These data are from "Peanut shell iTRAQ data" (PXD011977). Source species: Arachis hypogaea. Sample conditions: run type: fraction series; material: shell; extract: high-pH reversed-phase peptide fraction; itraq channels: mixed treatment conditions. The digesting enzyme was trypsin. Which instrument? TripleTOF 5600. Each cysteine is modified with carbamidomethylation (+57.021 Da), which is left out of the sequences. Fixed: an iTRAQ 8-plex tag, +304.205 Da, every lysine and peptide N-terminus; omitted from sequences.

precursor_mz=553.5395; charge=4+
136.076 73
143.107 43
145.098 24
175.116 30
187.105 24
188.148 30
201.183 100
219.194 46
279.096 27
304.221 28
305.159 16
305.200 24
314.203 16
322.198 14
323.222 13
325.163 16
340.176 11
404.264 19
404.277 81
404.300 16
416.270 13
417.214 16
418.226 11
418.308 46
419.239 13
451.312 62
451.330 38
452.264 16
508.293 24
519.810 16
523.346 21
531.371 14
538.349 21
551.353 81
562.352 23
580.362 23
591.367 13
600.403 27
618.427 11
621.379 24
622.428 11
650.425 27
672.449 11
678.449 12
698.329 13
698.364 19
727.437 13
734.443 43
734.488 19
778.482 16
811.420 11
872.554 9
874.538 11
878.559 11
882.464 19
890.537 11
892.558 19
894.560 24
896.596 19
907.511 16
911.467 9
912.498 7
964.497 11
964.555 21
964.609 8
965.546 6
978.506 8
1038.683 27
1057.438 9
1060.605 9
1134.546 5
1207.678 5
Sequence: VFVQEGIYDEFEK
Assignment confidence: very strong
PTMs: only the fixed ones
Formula: C89[13C]14H155N21[15N]2O30
Theoretical neutral mass: 2210.1721 Da
Bonds covered: 10 of 12
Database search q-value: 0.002
Annotation:
136.076 immonium Y
404.277 b1
451.312 y1
523.346 a2
551.353 b2
562.352 y2-H2O
580.362 y2
622.428 a3
650.425 b3
727.437 y3
778.482 b4
907.511 b5
964.555 b6
965.546 b6 M+1
1060.605 b7-NH3
1134.546 y6